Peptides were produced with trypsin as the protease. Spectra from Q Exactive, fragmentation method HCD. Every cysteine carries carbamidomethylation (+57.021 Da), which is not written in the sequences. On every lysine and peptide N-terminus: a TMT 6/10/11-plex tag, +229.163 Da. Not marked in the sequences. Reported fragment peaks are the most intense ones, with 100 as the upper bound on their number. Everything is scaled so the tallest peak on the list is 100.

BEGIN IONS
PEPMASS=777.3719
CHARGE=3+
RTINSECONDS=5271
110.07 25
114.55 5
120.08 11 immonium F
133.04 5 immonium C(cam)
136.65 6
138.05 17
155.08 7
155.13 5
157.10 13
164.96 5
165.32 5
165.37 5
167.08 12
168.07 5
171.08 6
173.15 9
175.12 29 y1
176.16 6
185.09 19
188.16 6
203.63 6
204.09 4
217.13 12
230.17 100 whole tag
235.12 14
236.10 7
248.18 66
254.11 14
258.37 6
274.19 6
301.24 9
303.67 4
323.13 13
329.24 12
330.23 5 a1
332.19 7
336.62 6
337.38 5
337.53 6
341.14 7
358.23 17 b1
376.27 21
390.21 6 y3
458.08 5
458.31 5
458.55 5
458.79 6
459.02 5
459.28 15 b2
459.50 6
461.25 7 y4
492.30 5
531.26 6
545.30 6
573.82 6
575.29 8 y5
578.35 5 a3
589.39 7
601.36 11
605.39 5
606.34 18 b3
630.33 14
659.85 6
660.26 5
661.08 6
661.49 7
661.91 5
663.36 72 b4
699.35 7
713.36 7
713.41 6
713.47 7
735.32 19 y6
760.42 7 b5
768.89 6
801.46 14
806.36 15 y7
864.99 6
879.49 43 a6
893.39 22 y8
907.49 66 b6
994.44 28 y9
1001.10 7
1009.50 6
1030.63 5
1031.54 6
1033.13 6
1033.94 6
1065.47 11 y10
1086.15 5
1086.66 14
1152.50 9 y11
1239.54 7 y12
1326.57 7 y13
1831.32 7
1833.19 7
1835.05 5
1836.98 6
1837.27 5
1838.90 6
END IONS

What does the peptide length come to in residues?
A total of 20 residues.

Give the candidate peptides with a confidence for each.
QTFGPFPSSSATSACNATNR, probability 99%

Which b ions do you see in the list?
b1, b2, b3, b4, b5 and b6.